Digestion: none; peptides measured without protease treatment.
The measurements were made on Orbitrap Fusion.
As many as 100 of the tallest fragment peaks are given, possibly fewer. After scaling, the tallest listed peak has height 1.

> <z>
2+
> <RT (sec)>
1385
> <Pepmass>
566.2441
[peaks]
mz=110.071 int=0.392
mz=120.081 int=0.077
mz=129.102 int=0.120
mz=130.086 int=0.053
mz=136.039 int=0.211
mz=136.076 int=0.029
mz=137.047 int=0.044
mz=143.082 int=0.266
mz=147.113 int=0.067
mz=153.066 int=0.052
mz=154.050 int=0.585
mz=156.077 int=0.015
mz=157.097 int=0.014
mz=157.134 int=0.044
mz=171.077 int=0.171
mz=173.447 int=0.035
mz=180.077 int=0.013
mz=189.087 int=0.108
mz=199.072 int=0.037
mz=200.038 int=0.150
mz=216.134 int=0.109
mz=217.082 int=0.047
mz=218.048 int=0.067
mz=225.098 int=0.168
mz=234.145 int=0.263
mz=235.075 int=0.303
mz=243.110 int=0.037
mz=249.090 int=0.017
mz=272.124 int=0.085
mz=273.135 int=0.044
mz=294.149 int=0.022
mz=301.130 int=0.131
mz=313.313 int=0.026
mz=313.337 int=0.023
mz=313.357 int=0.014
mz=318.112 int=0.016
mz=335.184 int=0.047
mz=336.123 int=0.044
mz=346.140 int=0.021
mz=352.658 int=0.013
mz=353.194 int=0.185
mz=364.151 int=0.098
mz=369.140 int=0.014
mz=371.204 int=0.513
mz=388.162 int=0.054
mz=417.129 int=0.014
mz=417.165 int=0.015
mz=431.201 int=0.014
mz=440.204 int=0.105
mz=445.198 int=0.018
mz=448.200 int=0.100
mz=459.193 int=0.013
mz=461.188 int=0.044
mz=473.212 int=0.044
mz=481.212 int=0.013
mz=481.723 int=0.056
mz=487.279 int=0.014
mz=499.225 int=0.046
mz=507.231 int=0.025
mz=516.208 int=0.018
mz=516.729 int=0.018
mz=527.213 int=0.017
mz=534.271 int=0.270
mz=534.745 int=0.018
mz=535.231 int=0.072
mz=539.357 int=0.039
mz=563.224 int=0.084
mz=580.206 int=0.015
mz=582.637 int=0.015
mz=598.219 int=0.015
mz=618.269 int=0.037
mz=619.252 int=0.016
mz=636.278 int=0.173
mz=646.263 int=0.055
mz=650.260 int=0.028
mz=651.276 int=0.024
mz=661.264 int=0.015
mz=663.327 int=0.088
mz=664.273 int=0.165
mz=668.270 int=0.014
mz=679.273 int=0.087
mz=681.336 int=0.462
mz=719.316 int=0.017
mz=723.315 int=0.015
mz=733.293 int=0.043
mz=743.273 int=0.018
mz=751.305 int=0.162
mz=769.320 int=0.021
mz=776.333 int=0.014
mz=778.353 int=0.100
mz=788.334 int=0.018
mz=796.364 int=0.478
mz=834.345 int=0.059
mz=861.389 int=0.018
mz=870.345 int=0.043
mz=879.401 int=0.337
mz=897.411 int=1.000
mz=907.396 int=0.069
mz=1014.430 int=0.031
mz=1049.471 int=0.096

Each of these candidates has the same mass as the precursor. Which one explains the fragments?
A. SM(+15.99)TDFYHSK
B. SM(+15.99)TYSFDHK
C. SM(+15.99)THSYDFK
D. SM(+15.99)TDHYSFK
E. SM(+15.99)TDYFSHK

SM(+15.99)TDFYHSK, listed as A. Ion types: b and y; matched: 10 for A, 6 for B, 5 for C, 6 for D and 7 for E.

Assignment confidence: 0.99
Peak identities:
897.411 → y(7)
371.204 → y(3)
796.364 → y(6)
681.336 → y(5)
110.071 → immonium H
879.401 → y(7)-H2O
235.075 → b(2)
534.271 → y(4)
234.145 → y(2)
353.194 → y(3)-H2O
171.077 → b(2)-CH4SO
225.098 → HS internal
301.130 → YH internal
129.102 → y(1)-H2O
216.134 → y(2)-H2O
189.087 → TD-CO internal
440.204 → y(7)-H2O++
448.200 → FYH internal
778.353 → y(6)-H2O
364.151 → TDF internal
663.327 → y(5)-H2O
272.124 → b(3)-CH4SO
563.224 → DFYH internal
120.081 → immonium F
535.231 → FYHS internal
147.113 → y(1)
834.345 → b(7)-CH4SO
388.162 → YHS internal
130.086 → y(1)-NH3
217.082 → TD internal
336.123 → b(3)
273.135 → YH-CO internal
199.072 → TD-H2O internal
136.076 → immonium Y
346.140 → TDF-H2O internal
743.273 → b(6)-H2O
527.213 → TDFY internal
249.090 → M(+15.99)T internal
318.112 → b(3)-H2O
598.219 → b(5)
580.206 → b(5)-H2O